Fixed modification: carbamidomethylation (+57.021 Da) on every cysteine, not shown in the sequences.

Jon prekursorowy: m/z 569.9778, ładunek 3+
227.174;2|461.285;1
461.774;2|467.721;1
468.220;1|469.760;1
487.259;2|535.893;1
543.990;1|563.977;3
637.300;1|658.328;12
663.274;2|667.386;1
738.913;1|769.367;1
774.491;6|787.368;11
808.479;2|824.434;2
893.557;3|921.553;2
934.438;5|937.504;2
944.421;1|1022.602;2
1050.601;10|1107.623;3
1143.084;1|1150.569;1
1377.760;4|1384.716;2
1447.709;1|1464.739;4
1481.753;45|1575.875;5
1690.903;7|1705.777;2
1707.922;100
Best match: LLPHK(hib)VFEGNRPTN
Reliability: good, 90%
Other contenders: none in contention
Mods: hydroxyisobutyrylation on K5
Molecular formula: C77H122N22O22
Explained intensity: 89%
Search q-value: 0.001
Neutral mass: 1706.912 Da
Peptide ends: one end was not made by the enzyme
Stretches of unproven order: K5-V6, P12-T13
Peak assignments: 487.26: y4, 658.33: y6, 787.37: y7, 934.44: y8, 467.72: y8(2+), 1384.72: y11, 1481.75: y12, 227.17: b2, 461.29: b4, 774.49: b6, 921.55: b7, 1050.60: b8, 1107.62: b9, 1377.76: b11, 1575.88: b13, 769.37: y7-18, 1464.74: y12-17, 893.56: a7, 1022.60: a8, 563.98: parent-18(3+), 1707.92: parent, 824.43: PHK(hib)VFE internal, 468.22: y8(2+) isotope

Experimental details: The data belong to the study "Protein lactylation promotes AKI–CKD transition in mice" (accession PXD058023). The sample was sourced from Mus musculus. Sample conditions: material: kidney. Proteolysis: trypsin. The data come from timsTOF Pro. Peaks come from MaxQuant's processed lists, in which most multiply charged fragments are given as 1+.